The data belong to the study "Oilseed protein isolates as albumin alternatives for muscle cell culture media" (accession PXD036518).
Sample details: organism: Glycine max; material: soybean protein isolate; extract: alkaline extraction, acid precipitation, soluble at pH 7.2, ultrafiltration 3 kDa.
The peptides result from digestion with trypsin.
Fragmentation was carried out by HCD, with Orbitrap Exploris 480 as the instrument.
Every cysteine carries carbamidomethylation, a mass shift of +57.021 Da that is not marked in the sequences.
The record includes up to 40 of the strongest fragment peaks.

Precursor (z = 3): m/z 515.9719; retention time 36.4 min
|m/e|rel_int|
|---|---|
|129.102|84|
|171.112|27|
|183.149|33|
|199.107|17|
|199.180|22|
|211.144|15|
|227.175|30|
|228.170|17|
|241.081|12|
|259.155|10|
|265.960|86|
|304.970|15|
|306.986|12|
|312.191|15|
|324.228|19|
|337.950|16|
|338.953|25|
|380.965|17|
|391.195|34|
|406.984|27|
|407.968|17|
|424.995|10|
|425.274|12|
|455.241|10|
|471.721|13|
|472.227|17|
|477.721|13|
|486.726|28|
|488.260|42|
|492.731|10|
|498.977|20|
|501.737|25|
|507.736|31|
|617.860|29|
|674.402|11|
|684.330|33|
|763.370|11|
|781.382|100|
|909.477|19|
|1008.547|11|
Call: TPILIVKPPSEHSK
Probability correct: 0.99
Mods: none
Chemical formula: C71H120N18O20
Precursor mass error: +0.8 ppm
Explained intensity: 44%
Bond coverage: 7 of 13
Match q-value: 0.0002
Source protein: UspA domain-containing protein (LOC100804300, I1JFX0)
Location: 176-189
Taxon: Glycine max
Precursor neutral mass: 1544.894 Da
Order not shown by the fragments: T1-P2, P9-K14
Fragment annotation: y1-H2O at 129.102 | a2 at 171.112 | b2 at 199.107 | b3 at 312.191 | int PIL at 324.228 | y7 2+ at 391.195 | b4 at 425.274 | y8 2+ at 455.241 | y11 2+ at 617.860 | y12 2+ at 674.402 | y6 at 684.330 | y7-H2O at 763.370 | y7 at 781.382 | y8 at 909.477 | y9 at 1008.547